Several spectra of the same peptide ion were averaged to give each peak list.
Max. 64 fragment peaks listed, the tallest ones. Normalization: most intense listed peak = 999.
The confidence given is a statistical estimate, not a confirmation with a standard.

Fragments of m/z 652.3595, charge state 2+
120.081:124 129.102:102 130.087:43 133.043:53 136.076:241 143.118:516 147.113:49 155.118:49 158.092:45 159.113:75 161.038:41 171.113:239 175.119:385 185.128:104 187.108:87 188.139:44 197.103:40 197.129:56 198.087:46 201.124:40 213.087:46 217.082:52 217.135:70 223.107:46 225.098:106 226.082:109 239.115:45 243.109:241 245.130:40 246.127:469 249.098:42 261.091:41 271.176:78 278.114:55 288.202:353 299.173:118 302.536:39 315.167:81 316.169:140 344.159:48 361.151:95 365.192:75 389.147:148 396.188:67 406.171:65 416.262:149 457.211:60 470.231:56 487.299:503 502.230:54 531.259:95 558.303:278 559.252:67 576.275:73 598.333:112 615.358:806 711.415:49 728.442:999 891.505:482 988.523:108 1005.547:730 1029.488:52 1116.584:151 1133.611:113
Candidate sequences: {"GLQNYLQAQIR": "99%"}
Elemental formula: C57H94N18O17
Calculated mass: 1302.7044 Da
Intensity explained: 68%
Bonds covered: 9 of 10
Taxon: Escherichia coli
Residues the ladder does not order: G1-L2
Explained peaks:
175.119	y1
288.202	y2
416.262	y3
487.299	y4
615.358	y5
728.442	y6
891.505	y7
1005.547	y8
1133.611	y9
171.113	b2
299.173	b3
576.275	b5
158.092	y1-NH3
598.333	y5-NH3
711.415	y6-NH3
988.523	y8-NH3
1116.584	y9-NH3
396.188	b4-NH3
559.252	b5-NH3
143.118	a2
271.176	a3
243.109	internal QN
278.114	internal NY
406.171	internal QNY
136.076	immonium Y

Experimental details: The analysed material came from Escherichia coli. Fragmented by HCD.